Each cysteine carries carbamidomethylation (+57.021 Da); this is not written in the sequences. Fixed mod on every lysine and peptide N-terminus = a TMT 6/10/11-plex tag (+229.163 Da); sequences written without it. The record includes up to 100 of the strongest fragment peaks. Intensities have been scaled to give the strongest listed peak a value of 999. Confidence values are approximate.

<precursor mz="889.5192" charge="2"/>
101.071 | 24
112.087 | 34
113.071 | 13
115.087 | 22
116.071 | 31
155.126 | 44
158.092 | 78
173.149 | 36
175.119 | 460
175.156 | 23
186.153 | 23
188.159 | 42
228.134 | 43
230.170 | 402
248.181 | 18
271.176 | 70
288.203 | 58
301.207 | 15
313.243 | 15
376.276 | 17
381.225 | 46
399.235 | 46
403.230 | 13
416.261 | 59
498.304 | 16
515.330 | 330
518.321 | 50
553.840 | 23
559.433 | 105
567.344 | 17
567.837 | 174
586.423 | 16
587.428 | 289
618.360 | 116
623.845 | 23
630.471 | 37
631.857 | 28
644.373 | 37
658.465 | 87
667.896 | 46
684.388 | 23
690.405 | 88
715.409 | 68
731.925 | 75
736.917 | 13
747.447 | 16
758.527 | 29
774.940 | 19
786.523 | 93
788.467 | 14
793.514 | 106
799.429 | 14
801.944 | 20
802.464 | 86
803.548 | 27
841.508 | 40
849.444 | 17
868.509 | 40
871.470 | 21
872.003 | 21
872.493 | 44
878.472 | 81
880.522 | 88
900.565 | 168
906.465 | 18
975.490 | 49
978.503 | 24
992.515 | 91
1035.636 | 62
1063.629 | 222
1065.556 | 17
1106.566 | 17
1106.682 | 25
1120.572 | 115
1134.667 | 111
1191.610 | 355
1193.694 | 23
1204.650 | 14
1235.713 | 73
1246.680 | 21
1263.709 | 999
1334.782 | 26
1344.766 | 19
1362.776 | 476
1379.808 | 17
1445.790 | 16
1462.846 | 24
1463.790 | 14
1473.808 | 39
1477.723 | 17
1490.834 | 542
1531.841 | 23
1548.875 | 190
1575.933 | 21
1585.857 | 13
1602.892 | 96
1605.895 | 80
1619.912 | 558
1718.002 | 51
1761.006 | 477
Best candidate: KAQNYAEVQLR
Conf.: 99%
Chemical formula: C73[13C]8H134N20[15N]2O22
Precursor mass error: -0.8 ppm
Bond coverage: 10 of 10
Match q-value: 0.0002
Measured neutral mass: 1777.024 Da
Stretches of unproven order: none
Ion assignments:
175.119: y1
288.203: y2
416.261: y3
515.330: y4
644.373: y5
715.409: y6
878.472: y7
992.515: y8
1120.572: y9
1191.610: y10
587.428: b1
658.465: b2
786.523: b3
900.565: b4
1063.629: b5
1134.667: b6
567.837: b6++
1263.709: b7
1362.776: b8
1490.834: b9
802.464: b10++
158.092: y1-NH3
271.176: y2-NH3
399.235: y3-NH3
498.304: y4-NH3
975.490: y8-NH3
1246.680: b7-NH3
623.845: b7-NH3++
1344.766: b8-H2O
1473.808: b9-NH3
736.917: b9-H2O++
559.433: a1
630.471: a2
758.527: a3
1035.636: a5
1235.713: a7
1334.782: a8
1462.846: a9
880.522: precursor-H2O++
228.134: VQ internal
101.071: Imm-Q
112.087: Imm-R-NH3
230.170: cleaved tag

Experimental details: The sample under study is from Staphylococcus aureus. Enzyme: trypsin. Analysis was carried out on Q Exactive.